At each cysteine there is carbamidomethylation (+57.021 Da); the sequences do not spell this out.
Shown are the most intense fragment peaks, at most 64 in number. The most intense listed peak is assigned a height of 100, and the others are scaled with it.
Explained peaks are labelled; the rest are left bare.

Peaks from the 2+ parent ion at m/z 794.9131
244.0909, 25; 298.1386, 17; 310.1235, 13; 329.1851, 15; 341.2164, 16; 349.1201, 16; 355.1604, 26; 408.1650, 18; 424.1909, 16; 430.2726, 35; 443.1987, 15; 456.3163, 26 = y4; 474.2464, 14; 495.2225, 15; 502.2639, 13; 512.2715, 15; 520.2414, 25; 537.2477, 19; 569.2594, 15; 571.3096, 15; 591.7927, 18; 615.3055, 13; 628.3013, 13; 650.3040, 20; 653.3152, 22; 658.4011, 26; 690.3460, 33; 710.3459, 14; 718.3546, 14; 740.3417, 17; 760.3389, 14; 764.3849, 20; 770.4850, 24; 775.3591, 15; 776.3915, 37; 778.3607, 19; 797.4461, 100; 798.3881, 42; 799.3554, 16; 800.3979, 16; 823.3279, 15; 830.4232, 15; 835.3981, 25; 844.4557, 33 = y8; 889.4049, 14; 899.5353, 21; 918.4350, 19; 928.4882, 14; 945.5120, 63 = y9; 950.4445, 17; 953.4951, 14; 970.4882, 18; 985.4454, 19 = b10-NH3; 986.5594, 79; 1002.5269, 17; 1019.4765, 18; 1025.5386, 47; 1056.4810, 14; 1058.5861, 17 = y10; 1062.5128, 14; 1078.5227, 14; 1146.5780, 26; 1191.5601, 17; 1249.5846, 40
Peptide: VEQSSLTGEAMPVLK (highly likely)
Molecular formula: C68H117N17O24S | Calculated mass: 1587.8178 Da | Intensity explained: 11% | Bonds covered: 4 of 14 | Stretches of unproven order: V1-S5, G8-M11, P12-K15

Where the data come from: The biological material was derived from Arabidopsis thaliana. The digestion used trypsin. Analysis was carried out on maXis.